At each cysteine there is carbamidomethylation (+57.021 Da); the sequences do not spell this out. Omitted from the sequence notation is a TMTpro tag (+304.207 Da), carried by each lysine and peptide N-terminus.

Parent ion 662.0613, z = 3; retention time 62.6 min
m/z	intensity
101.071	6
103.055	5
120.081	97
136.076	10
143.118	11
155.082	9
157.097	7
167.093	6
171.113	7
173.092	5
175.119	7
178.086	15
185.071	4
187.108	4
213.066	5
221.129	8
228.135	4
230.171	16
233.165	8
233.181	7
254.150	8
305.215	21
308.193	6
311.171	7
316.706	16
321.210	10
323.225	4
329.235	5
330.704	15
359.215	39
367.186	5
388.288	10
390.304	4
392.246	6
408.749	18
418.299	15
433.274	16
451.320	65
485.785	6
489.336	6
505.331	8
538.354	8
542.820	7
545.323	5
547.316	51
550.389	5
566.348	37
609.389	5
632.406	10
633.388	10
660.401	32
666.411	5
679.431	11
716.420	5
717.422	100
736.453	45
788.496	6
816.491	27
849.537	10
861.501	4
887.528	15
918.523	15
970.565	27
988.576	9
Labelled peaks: 451.320 y1; 566.348 y2; 679.431 y3; 736.453 y4; 849.537 y5; 433.274 b1; 547.316 b2; 660.401 b3; 717.422 b4; 816.491 b5; 887.528 b6; 988.576 b7; 970.565 b7-H2O; 632.406 a3; 788.496 a5; 143.118 internal IG-CO; 155.082 internal AT-H2O; 157.097 internal GV; 171.113 internal IG; 173.092 internal AT; 228.135 internal NI; 101.071 imm Q; 120.081 imm F; 305.215 whole tag
Putative peptide: QNIGVATFIGLDK
Probability: 99%
Other contenders: none
PTMs: only the fixed ones
Share of listed intensity explained: 64%
Bond coverage: 12 of 12
Taxon: Homo sapiens
Precursor neutral mass: 1983.162 Da
Stretches of unproven order: none

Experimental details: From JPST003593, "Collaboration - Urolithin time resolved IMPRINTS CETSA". Taxon: Homo sapiens. Sample details: strain: HEK293; material: cells; fraction: 18. Cleavage enzyme: trypsin. Instrument = Q Exactive; fragmentation = HCD.